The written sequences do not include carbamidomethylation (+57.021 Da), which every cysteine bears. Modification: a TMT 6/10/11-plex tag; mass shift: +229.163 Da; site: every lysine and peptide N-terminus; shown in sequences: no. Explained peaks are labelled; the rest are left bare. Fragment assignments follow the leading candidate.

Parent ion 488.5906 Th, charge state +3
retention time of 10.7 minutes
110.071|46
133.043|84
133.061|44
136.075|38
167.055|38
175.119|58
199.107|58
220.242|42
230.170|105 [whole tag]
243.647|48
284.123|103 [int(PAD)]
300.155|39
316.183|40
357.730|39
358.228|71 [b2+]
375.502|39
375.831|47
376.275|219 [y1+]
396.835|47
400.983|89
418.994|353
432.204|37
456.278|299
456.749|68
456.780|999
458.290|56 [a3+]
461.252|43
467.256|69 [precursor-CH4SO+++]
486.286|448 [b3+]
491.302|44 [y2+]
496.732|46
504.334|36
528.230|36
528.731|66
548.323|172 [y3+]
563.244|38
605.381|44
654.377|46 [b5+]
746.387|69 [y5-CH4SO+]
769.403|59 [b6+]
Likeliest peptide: GAQPADM[Oxidation]GDK
Confidence: 99%
Mods: oxidation on M7
Monoisotopic mass: 1462.7492 Da
Mass error: +0.5 ppm
Matched intensity: 34%
Bonds covered: 7 of 9
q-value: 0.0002
Neutral mass: 1462.750 Da
Stretches of unproven order: G1-A2, P4-A5

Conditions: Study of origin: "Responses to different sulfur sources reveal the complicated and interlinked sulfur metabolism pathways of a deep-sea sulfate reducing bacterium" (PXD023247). Origin (species): Oceanidesulfovibrio marinus. Peptides were produced with trypsin as the protease. Setup: Q Exactive Plus, HCD.